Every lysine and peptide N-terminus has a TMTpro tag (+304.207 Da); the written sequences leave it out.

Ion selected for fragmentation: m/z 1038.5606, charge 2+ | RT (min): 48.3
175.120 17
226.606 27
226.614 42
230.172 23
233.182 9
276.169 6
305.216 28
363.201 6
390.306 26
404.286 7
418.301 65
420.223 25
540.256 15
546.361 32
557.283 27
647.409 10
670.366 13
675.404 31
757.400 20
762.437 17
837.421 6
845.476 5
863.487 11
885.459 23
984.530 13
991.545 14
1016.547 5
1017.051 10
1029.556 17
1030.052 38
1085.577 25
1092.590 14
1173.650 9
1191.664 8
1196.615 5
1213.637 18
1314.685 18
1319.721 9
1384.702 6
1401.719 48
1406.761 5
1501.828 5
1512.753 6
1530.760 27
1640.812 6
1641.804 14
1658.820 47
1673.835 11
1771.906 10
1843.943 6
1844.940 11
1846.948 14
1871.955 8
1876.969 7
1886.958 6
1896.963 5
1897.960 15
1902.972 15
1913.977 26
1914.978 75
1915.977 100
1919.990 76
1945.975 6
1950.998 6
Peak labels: y1 175.12, y2 276.17, y3 363.20, y4 420.22, y5 557.28, y6 670.37, y7 757.40, y8 885.46, y9 984.53, y10 1085.58, y11 1213.64, y12 1314.69, y13 1401.72, y14 1530.76, y15 1658.82, b1 418.30, b2 546.36, b3 675.40, b4 762.44, b5 863.49, b6 991.55, b7 1092.59, b8 1191.66, b9 1319.72, b10 1406.76, y5-NH3 540.26, y11-NH3 1196.62, y13-NH3 1384.70, y14-H2O 1512.75, y15-H2O 1640.81, y15-NH3 1641.80, b5-H2O 845.48, b8-H2O 1173.65, b11-H2O 1501.83, a1 390.31, a3 647.41, p-H2O++ 1029.56, p-NH3++ 1030.05, intact tag 305.22
Leading candidate: LQESTQTVQSLHGSTR (confidence 0.99)
Modifications: only the fixed ones; Molecular formula: C80[13C]7H147N25[15N]2O31; Monoisotopic mass: 2075.0932 Da; Intensity explained: 58%; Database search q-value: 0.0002; From protein: Serine/threonine-protein kinase MRCK beta (Cdc42bpb, Q7TT50); Protein's organism: Mus musculus

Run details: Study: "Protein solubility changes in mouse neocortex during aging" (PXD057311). Origin (species): Mus musculus. The sample: run type: fraction series; material: neocortex; fraction: basic pH fraction 64. Protease for the digest: trypsin. Which instrument and fragmentation? Orbitrap Exploris 480 and HCD.